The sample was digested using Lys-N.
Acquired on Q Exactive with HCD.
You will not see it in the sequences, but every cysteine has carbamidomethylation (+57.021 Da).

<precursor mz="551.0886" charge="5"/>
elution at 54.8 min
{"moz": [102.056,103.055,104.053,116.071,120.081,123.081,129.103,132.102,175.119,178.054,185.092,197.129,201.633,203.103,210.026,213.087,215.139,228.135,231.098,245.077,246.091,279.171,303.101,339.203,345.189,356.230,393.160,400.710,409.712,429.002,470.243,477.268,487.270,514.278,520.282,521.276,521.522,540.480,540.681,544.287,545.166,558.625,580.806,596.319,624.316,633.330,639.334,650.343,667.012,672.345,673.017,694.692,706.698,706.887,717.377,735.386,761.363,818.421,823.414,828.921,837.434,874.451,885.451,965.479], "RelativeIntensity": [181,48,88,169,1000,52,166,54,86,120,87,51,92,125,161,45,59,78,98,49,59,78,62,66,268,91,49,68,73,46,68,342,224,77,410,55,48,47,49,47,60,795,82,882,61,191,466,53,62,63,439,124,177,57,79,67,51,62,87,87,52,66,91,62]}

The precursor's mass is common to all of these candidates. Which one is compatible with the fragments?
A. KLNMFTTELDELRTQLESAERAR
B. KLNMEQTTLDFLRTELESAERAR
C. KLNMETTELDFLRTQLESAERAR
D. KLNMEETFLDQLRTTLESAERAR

The answer is KLNMFTTELDELRTQLESAERAR, option A. The counts of b and y ions that match are 18 for A, 8 for B, 10 for C and 8 for D.

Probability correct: 0.99
Assignments: 102.06 = immonium E, 104.05 = immonium M, 120.08 = immonium F, 175.12 = y1, 185.09 = internal-TT-H2O, 201.63 = y3^2, 203.10 = internal-TT, 213.09 = internal-TE-H2O, 228.14 = internal-LN, 231.10 = internal-TE, 245.08 = internal-DE, 246.09 = internal-NM, 339.20 = b3-NH3, 345.19 = y6^2, 356.23 = b3, 393.16 = internal-NMF, 409.71 = y7^2, 470.24 = b4-NH3, 477.27 = y12^3, 487.27 = b4, 514.28 = y4-NH3, 520.28 = y13^3, 521.28 = y9-H2O^2, 558.63 = y14^3, 580.81 = y10^2, 596.32 = y15^3, 639.33 = y16^3, 650.34 = y11-NH3^2, 672.35 = y6-NH3, 673.02 = y17^3, 706.70 = y18^3, 706.89 = y12-NH3^2, 735.39 = b6, 818.42 = y7, 828.92 = y14-NH3^2, 837.43 = y14^2, 965.48 = b8